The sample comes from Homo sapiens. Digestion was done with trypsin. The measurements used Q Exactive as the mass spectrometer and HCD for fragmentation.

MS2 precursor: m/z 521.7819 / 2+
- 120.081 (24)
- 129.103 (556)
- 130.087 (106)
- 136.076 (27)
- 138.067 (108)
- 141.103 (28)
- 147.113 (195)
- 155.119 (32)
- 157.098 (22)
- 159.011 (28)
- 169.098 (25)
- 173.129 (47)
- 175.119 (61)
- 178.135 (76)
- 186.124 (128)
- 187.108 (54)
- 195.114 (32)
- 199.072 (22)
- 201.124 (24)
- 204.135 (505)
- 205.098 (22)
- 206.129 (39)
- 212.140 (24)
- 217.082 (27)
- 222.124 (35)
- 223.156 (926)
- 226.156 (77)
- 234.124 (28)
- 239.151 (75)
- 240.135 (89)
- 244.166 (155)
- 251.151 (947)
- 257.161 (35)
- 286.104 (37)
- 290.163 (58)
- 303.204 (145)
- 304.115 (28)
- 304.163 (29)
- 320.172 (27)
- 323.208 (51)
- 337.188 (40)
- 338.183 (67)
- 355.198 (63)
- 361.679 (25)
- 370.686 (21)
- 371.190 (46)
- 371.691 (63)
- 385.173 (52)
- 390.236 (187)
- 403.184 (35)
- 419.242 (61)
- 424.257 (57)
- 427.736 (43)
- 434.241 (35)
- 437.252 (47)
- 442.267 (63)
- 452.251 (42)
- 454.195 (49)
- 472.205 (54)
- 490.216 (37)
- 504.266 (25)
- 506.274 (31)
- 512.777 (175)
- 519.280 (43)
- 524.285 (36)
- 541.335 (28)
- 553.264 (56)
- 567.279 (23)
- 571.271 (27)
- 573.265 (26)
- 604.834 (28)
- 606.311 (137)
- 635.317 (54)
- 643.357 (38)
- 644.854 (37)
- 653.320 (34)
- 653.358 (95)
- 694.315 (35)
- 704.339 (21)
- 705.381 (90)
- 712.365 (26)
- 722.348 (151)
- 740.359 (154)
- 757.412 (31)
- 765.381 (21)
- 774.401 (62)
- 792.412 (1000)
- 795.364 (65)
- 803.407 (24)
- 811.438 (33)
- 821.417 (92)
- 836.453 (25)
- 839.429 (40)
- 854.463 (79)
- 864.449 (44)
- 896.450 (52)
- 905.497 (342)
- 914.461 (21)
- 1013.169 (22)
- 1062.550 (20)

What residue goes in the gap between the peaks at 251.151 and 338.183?
The distance between the peaks is 87.032, which fits the residue mass of serine (S), 87.032.

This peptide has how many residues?
The peptide is 10 residues long.

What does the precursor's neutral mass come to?
Computed: 1041.549 Da. Method: (m/z − 1.00728) × 2.

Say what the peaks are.
| m/z | ion |
|---|---|
| 792.412 | y(8) |
| 251.151 | b(2) |
| 223.156 | a(2) |
| 905.497 | y(9) |
| 512.777 | parent-H2O 2+ |
| 606.311 | y(6) |
| 705.381 | y(7) |
| 338.183 | b(3) |
| 774.401 | y(8)-H2O |
| 419.242 | b(4)-H2O |
| 175.119 | y(1) |
| 187.108 | int(SV) |
| 173.129 | int(LS-CO) |
| 437.252 | b(4) |
| 519.280 | y(5) |
| 524.285 | b(5) |
| 811.438 | b(8) |
| 506.274 | b(5)-H2O |
| 320.172 | b(3)-H2O |
| 169.098 | int(SV-H2O) |
| 201.124 | int(LS) |

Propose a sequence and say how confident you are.
HLSVSLSSGR
Est. probability: 90%

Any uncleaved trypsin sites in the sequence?
No missed cleavages.

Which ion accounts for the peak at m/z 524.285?
m/z 524.285 represents b(5), namely the first 5 residues (HLSVS), charge 1+.